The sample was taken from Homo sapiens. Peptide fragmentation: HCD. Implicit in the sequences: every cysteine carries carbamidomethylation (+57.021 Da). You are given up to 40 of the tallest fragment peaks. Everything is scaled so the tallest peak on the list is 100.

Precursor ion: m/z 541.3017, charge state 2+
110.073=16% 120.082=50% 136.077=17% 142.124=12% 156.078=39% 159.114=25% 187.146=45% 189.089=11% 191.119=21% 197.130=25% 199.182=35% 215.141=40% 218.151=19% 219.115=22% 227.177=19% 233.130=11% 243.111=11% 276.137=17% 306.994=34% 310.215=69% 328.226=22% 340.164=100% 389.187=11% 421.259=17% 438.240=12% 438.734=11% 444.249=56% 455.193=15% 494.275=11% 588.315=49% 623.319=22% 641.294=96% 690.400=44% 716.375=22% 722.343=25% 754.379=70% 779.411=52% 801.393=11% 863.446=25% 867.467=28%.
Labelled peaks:
H immonium 110.073
y_1+ 156.078
a_2+ 187.146
b_2-H2O+ 197.130
int II-CO 199.182
b_2+ 215.141
int II 227.177
y_2+ 243.111
b_3-H2O+ 310.215
b_3+ 328.226
y_3+ 340.164
y_4+ 455.193
y_6+ 641.294
y_7+ 754.379
y_8+ 867.467
Sequences that fit:
1. LTIIVSDPSH	firm
Modified residues: none
Molecular formula: C48H80N12O16
Theoretical neutral mass: 1080.5815 Da
Precursor mass error: +6.8 ppm
Share of listed intensity explained: 51%
Cleavages seen: 7 of 9
Protein match: Ribonuclease P protein subunit p30 (RPP30, P78346)
Position in protein: 77-86
Organism: Homo sapiens
Precursor neutral mass: 1080.589 Da